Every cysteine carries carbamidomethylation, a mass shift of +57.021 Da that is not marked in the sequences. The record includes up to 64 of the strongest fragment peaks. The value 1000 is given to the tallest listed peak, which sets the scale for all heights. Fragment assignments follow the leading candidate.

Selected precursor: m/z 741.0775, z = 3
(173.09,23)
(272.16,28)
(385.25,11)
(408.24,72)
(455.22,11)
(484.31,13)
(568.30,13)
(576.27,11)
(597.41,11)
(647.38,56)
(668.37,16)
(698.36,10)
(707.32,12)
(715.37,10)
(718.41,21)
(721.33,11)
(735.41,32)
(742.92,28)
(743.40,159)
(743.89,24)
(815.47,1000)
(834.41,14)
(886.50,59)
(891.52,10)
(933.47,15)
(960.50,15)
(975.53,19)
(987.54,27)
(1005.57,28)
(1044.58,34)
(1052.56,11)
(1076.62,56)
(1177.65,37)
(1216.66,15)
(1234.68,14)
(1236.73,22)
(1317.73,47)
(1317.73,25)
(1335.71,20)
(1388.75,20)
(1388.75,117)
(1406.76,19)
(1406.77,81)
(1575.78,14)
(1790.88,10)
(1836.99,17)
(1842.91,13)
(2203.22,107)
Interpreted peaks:
815.47,y8
743.40,b16-H2O^2+
1388.75,b15-H2O
408.24,y8^2+
886.50,y9
1076.62,b11
647.38,y6
1317.73,b14-H2O
1177.65,b12
1044.58,y11
735.41,precursor-NH3^3+
272.16,b3
1005.57,b10
987.54,y10
173.09,b2
718.41,y7
1335.71,b14
1406.76,b15
975.53,y20^2+
1836.99,y19
668.37,b14^2+
1216.66,y13
1234.68,b13
484.31,b5
455.22,int PASQA
597.41,b6
385.25,b4
Top candidate: TAVLVLGHVDATGTAPASQALTK
Probability correct: 0.99
Mods: none
Elemental formula: C97H165N27O32
Theoretical neutral mass: 2220.2114 Da
Error: -0.3 ppm
Bonds covered: 13 of 22
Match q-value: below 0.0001
Stretches of unproven order: T1-A2, G7-D10, S18-K23

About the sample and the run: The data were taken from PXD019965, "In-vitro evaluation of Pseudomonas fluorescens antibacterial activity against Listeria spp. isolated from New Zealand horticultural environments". The specimen is from Pseudomonas fluorescens. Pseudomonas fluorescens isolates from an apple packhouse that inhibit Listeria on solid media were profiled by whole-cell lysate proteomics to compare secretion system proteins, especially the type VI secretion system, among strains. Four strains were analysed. Conditions of this sample: material: cells; medium: BHI broth; time: 24 h growth; extract: whole-cell lysate, tryptic digest. Digestion of the proteins employed trypsin. The data come from TripleTOF 6600.